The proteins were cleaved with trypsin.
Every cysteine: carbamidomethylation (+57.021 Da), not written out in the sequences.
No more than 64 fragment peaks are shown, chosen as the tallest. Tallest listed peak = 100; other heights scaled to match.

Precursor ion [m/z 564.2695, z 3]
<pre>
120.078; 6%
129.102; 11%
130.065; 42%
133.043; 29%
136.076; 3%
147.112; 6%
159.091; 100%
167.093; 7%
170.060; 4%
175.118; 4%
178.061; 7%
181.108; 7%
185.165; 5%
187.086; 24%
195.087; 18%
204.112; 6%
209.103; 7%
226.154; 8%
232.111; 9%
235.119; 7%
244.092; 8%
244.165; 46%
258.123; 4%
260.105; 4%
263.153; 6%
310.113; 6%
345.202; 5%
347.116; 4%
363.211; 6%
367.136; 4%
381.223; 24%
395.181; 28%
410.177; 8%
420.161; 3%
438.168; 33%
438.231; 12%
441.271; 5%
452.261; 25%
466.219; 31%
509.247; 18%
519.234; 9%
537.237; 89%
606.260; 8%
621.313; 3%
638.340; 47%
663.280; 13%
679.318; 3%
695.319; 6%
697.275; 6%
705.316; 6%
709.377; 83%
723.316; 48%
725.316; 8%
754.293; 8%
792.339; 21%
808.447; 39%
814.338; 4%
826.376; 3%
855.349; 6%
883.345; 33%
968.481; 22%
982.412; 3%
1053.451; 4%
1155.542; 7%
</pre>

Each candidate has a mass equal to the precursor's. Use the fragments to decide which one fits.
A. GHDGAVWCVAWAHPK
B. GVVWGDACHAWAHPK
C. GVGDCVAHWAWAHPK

Selected: A, GHDGAVWCVAWAHPK. b and y ions matched: 17 for A, 8 for B and 8 for C.

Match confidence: 99%
Matched peaks: 147.112 y1; 244.165 y2; 381.223 y3; 452.261 y4; 638.340 y5; 709.377 y6; 808.447 y7; 968.481 y8; 195.087 b2; 310.113 b3; 367.136 b4; 438.168 b5; 537.237 b6; 723.316 b7; 883.345 b8; 982.412 b9; 1053.451 b10; 129.102 y1-H2O; 226.154 y2-H2O; 363.211 y3-H2O; 621.313 y5-NH3; 420.161 b5-H2O; 519.234 b6-H2O; 705.316 b7-H2O; 167.093 a2; 410.177 a5; 509.247 a6; 695.319 a7; 855.349 a8; 181.108 internal-AH-CO; 209.103 internal-AH; 232.111 internal-CV-CO; 235.119 internal-HP; 244.092 internal-DGA; 258.123 internal-AW; 260.105 internal-CV; 347.116 internal-WC; 395.181 internal-WAH; 466.219 internal-AWAH; 133.043 imm(C(cam)); 159.091 imm(W)